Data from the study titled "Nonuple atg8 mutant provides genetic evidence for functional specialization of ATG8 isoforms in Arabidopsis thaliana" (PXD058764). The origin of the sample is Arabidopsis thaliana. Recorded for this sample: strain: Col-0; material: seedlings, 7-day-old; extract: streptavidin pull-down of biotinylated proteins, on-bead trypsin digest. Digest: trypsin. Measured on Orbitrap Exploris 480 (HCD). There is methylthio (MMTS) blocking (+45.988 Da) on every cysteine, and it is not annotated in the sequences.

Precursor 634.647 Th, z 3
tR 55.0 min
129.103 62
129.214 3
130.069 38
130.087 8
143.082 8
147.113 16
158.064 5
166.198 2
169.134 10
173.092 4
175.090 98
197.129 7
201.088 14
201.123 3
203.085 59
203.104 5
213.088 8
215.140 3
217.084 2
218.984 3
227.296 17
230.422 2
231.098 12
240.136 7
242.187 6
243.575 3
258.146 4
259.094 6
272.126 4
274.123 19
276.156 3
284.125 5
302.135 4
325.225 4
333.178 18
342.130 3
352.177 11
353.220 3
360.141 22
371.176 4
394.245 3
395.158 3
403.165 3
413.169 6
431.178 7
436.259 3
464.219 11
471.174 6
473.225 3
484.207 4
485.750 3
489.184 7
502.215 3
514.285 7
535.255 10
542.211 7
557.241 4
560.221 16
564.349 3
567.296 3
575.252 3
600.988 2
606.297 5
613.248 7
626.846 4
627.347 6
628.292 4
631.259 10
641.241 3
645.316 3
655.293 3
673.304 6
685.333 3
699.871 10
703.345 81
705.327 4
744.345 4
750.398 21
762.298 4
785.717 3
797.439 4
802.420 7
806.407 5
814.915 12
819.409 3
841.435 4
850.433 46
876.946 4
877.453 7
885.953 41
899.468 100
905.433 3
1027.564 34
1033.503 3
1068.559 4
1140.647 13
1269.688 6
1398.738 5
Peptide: MAAETEEIKPVPAAMGEK (99%)
Elemental formula: C81H136N20O28S2; Calculated monoisotopic mass: 1900.9274 Da; Share of listed intensity explained: 84%; Bond coverage: 17 of 17; Protein match: Probable disease resistance protein At5g45510 (At5g45510, Q8VZC7); Species: Arabidopsis thaliana; Precursor neutral mass: 1900.919 Da
Interpreted peaks:
y1-H2O 129.103
y2-NH3++ 130.069
y1-NH3 130.087
AA internal 143.082
y1 147.113
PV-CO internal 169.134
AE-CO internal 173.092
a2 175.090
PV internal 197.129
AE internal 201.088
b2 203.085
ET-CO internal 203.104
ET-H2O internal 213.088
ET internal 231.098
PAA internal 240.136
IK internal 242.187
y2-H2O 258.146
EE internal 259.094
AAE internal 272.126
b3 274.123
y2 276.156
AET-H2O internal 284.125
AET internal 302.135
KPV internal 325.225
y3 333.178
ETE-H2O internal 342.130
y7++ 352.177
ETE internal 360.141
PAAM internal 371.176
b4 403.165
AETE internal 431.178
PVPAA internal 436.259
y4 464.219
TEEI internal 473.225
ETEE internal 489.184
y10++ 514.285
y5 535.255
PAAMGE internal 557.241
y16+++ 567.296
y6 606.297
y7-H2O 685.333
y13++ 699.871
y7 703.345
y14++ 750.398
b7 762.298
y8 802.420
y15-NH3++ 806.407
y15++ 814.915
y16-H2O++ 841.435
y16++ 850.433
y17-H2O++ 876.946
y17-H2O++ M+1 877.453
y17++ 885.953
y9 899.468
y10 1027.564
y11 1140.647
y12 1269.688
y13 1398.738